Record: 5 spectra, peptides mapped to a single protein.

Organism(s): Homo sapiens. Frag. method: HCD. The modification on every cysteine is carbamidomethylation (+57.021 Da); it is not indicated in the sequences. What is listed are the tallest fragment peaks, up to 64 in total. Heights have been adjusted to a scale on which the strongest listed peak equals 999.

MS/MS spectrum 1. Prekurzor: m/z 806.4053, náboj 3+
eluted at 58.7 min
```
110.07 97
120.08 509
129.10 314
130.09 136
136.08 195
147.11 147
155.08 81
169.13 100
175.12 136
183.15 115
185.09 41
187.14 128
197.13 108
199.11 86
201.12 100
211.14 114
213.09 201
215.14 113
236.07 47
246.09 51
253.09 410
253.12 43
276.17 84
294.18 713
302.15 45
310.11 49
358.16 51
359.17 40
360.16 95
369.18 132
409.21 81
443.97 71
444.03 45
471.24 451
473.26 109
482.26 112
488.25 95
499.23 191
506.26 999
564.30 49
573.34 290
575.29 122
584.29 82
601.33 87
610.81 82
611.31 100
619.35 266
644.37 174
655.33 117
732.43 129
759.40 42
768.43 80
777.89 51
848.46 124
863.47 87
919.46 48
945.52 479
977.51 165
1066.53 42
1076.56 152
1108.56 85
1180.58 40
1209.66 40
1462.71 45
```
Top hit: DHGKPVGDLFTAAMNMILPDFK
Conf.: firm, 99%
Fragment assignments: y4 506.26, y2 294.18, Imm-F 120.08, b2 253.09, y1-H2O 129.10, y5 619.35, internal PD 213.09, y8 977.51, y1 147.11, y1-NH3 130.09, internal PVGD 369.18, y6 732.43, b11-H2O++ 575.29, b13++ 655.33, internal LP-CO 183.15, internal LP 211.14, internal PVGDL 482.26, internal PV 197.13, b12-H2O++ isotope 611.31, internal PV-CO 169.13, Imm-H 110.07, internal PDF 360.16, y4-H2O 488.25, y7 863.47, y5-H2O 601.33, y9 1108.56, y2-H2O 276.17, b11++ 584.29, b12-H2O++ 610.81, y3 409.21, internal MN 246.09, b3 310.11, b9 919.46, b10 1066.53, internal PD-CO 185.09, internal NMI 359.17

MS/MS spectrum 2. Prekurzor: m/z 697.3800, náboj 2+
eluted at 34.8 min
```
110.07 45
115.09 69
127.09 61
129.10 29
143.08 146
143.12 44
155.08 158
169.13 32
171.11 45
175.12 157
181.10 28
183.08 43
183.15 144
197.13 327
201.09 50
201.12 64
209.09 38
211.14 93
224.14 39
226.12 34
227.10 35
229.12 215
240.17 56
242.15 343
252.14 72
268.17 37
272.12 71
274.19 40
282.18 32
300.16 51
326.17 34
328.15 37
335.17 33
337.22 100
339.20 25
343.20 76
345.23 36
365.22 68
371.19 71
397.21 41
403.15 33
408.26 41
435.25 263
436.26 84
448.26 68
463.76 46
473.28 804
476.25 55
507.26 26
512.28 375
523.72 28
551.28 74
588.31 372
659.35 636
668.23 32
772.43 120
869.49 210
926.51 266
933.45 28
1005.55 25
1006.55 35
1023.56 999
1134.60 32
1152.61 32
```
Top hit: AAVEPGPLADGAAVR
Conf.: firm, 99%
Fragment assignments: y11 1023.56, y5 473.28, y7 659.35, y11++ 512.28, y6 588.31, b3 242.15, y10 926.51, y9++ 435.25, internal VE 229.12, y9 869.49, internal PG 155.08, y1 175.12, b2 143.08, internal PL-CO 183.15, y8 772.43, internal PL 211.14, internal PGPLA 436.26, a4 343.20, internal PGPLAD 551.28, internal PGP 252.14, b4 371.19, a2 115.09, internal PGPL 365.22, internal VE-CO 201.12, internal PG-CO 127.09, internal AVE 300.16, y10++ 463.76, internal AV 171.11, internal AV-CO 143.12, internal AVEP 397.21, y2 274.19, b3-H2O 224.14, internal EP-H2O 209.09, internal GPL 268.17, y3 345.23, internal EP 227.10, internal VEP 326.17, y12 1152.61, internal PLA 282.18, y12-H2O 1134.60, b6-H2O 507.26, y11-H2O 1005.55, internal GPLA 339.20

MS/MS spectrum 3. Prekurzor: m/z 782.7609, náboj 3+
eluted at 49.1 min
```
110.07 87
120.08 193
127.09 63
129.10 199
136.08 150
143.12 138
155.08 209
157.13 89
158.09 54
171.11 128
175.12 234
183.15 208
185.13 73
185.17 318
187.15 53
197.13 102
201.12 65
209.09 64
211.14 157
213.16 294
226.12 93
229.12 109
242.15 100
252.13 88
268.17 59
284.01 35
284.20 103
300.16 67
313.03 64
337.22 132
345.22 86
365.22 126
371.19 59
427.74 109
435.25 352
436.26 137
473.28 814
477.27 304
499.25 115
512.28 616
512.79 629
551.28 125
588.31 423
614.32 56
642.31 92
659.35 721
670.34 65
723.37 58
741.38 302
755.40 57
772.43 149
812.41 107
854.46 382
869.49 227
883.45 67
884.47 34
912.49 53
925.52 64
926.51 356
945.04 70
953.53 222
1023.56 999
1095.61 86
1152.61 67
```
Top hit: VLAAEEGALVAAVEPGPLADGAAVR
Conf.: firm, 99%
Fragment assignments: y11 1023.56, y5 473.28, y7 659.35, y11++ isotope 512.79, y11++ 512.28, y6 588.31, b9 854.46, y10 926.51, y9++ 435.25, a2 185.17, b8 741.38, b2 213.16, y1 175.12, y9 869.49, b10 953.53, internal PG 155.08, internal PL-CO 183.15, internal PL 211.14, y8 772.43, internal VA-CO 143.12, internal PGPLA 436.26, b4-H2O 337.22, internal VA 171.11, internal PGPL 365.22, internal PGPLAD 551.28, internal VE 229.12, b3 284.20, internal GAL 242.15, internal LA-CO 157.13, internal PGP 252.13, b12 1095.61, y3 345.22, internal LA 185.13, internal AVE 300.16, y12 1152.61, internal VE-CO 201.12, b7 670.34, internal PG-CO 127.09, internal EGAL 371.19, internal GPL 268.17, b8-H2O 723.37, y8-NH3 755.40, y1-NH3 158.09

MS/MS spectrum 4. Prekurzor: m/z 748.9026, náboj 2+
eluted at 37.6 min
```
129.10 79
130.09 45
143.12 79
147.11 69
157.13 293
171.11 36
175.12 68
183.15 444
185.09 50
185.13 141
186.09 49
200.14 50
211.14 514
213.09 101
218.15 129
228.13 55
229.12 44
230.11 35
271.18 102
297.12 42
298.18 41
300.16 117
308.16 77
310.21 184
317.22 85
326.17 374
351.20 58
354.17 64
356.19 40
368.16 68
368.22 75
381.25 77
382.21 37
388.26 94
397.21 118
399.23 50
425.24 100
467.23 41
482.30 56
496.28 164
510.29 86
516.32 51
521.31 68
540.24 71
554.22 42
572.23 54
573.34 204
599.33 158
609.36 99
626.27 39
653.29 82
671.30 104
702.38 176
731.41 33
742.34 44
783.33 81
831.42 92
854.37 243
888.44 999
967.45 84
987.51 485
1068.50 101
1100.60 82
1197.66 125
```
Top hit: AIDPLVGEEGGAAVAK
Conf.: firm, 99%
Fragment assignments: y10 888.44, internal PL 211.14, y11 987.51, internal PL-CO 183.15, internal IDP 326.17, a2 157.13, y7 573.34, internal PLV 310.21, y8 702.38, internal PLVGE 496.28, y13++ 599.33, b2 185.13, y2 218.15, y13 1197.66, b4 397.21, b3 300.16, internal DP 213.09, internal DPLV 425.24, b6 609.36, y4 388.26, y9 831.42, b5 510.29, y3 317.22, y12 1100.60, y1-H2O 129.10, internal AV-CO 143.12, y1 147.11, y6 516.32, y2-H2O 200.14, internal DP-CO 185.09, internal LVGE 399.23, internal GGA 186.09, y1-NH3 130.09, internal ID 229.12, internal AV 171.11

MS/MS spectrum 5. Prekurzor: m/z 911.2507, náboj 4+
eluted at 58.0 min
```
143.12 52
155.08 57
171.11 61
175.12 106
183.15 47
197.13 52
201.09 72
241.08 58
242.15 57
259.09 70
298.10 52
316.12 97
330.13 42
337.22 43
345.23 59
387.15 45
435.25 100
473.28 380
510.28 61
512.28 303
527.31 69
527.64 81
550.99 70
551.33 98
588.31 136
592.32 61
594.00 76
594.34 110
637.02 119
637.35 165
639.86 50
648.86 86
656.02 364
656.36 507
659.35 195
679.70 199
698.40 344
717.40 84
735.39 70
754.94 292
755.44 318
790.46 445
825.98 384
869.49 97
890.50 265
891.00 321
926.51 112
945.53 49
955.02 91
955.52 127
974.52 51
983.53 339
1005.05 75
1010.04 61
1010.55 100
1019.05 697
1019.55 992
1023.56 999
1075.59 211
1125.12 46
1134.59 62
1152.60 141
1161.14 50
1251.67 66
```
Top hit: RGQPAPQPLHTLVLAAEEGALVAAVEPGPLADGAAVR
Conf.: firm, 99%
Fragment assignments: y11 1023.56, b20++ isotope 1019.55, b20++ 1019.05, b19+++ isotope 656.36, b15++ 790.46, b16++ 825.98, y5 473.28, b19+++ 656.02, b13++ 698.40, b19++ 983.53, b17++ isotope 891.00, b14++ isotope 755.44, y11++ 512.28, b14++ 754.94, b17++ 890.50, b21++ 1075.59, b20+++ 679.70, y7 659.35, b18+++ isotope 637.35, y12 1152.60, y6 588.31, b18++ isotope 955.52, b18+++ 637.02, y10 926.51, b17+++ isotope 594.34, y1 175.12, b20-H2O++ isotope 1010.55, y9++ 435.25, internal EEG 316.12, y9 869.49, b18++ 955.02, b12++ 648.86, b21+++ 717.40, b15+++ isotope 527.64, b17+++ 594.00, internal AE 201.09, b16+++ 550.99, b7 735.39, internal EE 259.09, b15+++ 527.31, y13 1251.67, y12-H2O 1134.59, b11++ 592.32, b20-H2O++ 1010.04, internal VA 171.11, b5 510.28, y3 345.23, internal EE-H2O 241.08, internal PG 155.08, internal GAL 242.15, internal EEG-H2O 298.10, internal VA-CO 143.12, b19-H2O++ 974.52, b12-H2O++ 639.86, b9 945.53, b22++ 1125.12, internal AEEG 387.15, internal AEE 330.13

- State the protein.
  Interleukin-17 receptor A (IL17RA, Q96F46).

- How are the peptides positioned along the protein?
  DHGKPVGDLFTAAMNMILPDFK (470-491), AIDPLVGEEGGAAVAK (634-649), RGQPAPQPLHTLVLAAEEGALVAAVEPGPLADGAAVR (657-693), VLAAEEGALVAAVEPGPLADGAAVR (669-693), AAVEPGPLADGAAVR (679-693).

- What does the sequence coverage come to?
  Of 866 residues, they cover 75 (9%).